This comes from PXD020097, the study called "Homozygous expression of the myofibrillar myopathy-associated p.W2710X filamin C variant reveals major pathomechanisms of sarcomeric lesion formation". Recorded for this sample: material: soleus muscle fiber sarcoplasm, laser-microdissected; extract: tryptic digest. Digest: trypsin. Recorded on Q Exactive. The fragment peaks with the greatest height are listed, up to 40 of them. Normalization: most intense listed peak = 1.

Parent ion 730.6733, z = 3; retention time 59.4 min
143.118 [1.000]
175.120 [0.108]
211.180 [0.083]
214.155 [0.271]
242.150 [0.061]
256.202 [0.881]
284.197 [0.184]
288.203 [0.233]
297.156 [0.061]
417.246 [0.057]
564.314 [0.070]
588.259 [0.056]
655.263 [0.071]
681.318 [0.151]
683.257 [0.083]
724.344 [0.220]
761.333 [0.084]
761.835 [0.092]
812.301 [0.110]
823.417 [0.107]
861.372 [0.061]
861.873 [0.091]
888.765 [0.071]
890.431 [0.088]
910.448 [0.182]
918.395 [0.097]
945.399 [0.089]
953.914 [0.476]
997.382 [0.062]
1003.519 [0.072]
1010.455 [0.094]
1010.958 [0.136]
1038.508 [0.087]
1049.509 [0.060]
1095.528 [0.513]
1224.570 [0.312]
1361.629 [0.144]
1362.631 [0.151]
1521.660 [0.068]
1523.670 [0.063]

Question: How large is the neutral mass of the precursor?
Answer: 2188.998 Da; that is (m/z − 1.00728) times 3.

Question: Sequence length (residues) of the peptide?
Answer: 18 residues long.

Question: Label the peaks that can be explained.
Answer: a1 (143.12); a2 (256.20); y9 (1095.53); y16++ (953.91); y10 (1224.57); y2 (288.20); y5 (724.34); b2 (284.20); y7 (910.45); y11 isotope (1362.63); y11++ (681.32); y11 (1361.63); y17++ isotope (1010.96); y1 (175.12); y6 (823.42); y15++ (918.40); y17++ (1010.46); y12++ isotope (761.84); y14++ isotope (861.87); y16-NH3++ (945.40); y8 (1038.51); y12++ (761.33); y4 (564.31); y12 (1521.66); y14++ (861.37); y3 (417.25)

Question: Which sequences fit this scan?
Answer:
1. [+57.0215]-LLANAEC[+57.0215]HEGQSVC[+57.0215]FEIR (strong)

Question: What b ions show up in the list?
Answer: b2.

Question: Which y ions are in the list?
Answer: y1, y2, y3, y4, y5, y6, y7, y8, y9, y10, y11, y12, y14, y15, y16 and y17.

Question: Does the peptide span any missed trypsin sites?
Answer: Missed cleavages: none.

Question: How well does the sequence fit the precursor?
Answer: The mass error is -0.6 ppm, as the calculated m/z is 730.6737.